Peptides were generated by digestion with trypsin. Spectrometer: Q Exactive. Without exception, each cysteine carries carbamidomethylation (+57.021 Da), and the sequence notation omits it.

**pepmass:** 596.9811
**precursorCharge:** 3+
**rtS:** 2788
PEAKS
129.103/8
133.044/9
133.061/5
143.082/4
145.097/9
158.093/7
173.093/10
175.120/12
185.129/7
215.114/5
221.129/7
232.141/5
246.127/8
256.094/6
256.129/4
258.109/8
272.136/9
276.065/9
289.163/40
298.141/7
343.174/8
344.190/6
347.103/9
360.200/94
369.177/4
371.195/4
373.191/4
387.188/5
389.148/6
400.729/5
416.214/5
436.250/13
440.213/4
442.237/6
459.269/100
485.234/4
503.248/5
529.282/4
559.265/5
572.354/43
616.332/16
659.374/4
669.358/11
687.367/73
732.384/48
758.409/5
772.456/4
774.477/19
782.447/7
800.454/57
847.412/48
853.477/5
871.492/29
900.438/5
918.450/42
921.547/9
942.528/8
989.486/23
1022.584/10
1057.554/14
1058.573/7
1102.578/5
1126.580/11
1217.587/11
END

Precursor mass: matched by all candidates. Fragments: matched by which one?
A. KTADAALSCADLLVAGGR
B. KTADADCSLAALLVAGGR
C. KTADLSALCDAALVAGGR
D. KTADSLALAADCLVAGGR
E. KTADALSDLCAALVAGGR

It is D, KTADSLALAADCLVAGGR. b and y ions with a match: 17 for A, 9 for B, 15 for C, 24 for D and 11 for E.

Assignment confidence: 99%
Matched peaks: [(133.044, "Imm-C(cam)"), (143.082, "int(AA)"), (145.097, "int(TA-CO)"), (158.093, "y1-NH3"), (173.093, "int(TA)"), (175.120, "y1"), (185.129, "int(LA)"), (215.114, "y2-NH3"), (232.141, "y2"), (258.109, "int(AAD)"), (272.136, "y3-NH3"), (276.065, "int(DC)"), (289.163, "y3"), (343.174, "y4-NH3"), (344.190, "b7 2+"), (347.103, "int(ADC)"), (360.200, "y4"), (371.195, "int(LAAD)"), (373.191, "int(CLV)"), (387.188, "int(ADSL)"), (389.148, "int(DCL)"), (400.729, "b8 2+"), (416.214, "b4"), (436.250, "b9 2+"), (442.237, "y5-NH3"), (459.269, "y5"), (485.234, "b5-H2O"), (503.248, "b5"), (529.282, "b11 2+"), (572.354, "y6"), (616.332, "b6"), (659.374, "a7"), (669.358, "b7-H2O"), (687.367, "b7"), (732.384, "y7"), (772.456, "a8"), (782.447, "b8-H2O"), (800.454, "b8"), (847.412, "y8"), (853.477, "b9-H2O"), (871.492, "b9"), (900.438, "y9-H2O"), (918.450, "y9"), (942.528, "b10"), (989.486, "y10"), (1057.554, "b11"), (1102.578, "y11"), (1217.587, "b12")]